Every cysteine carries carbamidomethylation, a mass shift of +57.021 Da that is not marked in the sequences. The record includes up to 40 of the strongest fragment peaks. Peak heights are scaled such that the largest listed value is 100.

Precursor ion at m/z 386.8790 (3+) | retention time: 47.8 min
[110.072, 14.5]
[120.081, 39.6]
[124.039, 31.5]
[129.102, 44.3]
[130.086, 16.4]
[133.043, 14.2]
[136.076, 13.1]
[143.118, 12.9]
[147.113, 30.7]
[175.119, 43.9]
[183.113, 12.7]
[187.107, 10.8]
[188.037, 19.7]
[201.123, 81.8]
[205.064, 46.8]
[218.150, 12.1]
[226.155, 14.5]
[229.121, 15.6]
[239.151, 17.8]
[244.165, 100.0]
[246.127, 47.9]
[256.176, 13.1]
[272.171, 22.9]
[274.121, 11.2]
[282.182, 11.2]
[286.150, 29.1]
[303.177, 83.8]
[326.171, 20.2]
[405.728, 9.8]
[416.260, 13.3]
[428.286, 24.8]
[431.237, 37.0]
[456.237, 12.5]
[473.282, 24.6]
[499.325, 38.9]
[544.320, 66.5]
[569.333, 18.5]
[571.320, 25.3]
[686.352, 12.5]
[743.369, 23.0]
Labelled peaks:
- 175.119: y1
- 303.177: y2
- 416.260: y3
- 473.282: y4
- 256.176: b2
- 571.320: b5
- 686.352: b6
- 743.369: b7
- 286.150: y2-NH3
- 239.151: b2-NH3
- 120.081: b2-NH3++
Call: VRVTDN[Deamidated]GLQR
ID confidence: very strong, 98%
Modified residues: deamidation on N6
Mass error: -0.1 ppm
Share of listed intensity explained: 29%
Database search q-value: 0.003
Source protein: Hexokinase-2 (Hk2, O08528)
Taxon: Mus musculus
Measured neutral mass: 1157.615 Da
Order not shown by the fragments: V1-R2, V3-D5

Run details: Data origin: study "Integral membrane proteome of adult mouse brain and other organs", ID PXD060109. The material is from Mus musculus. Sample details: genotype: wild type; material: heart; extract: integral membrane fraction (carbonate-extracted); time: adult. Protein cleavage by trypsin.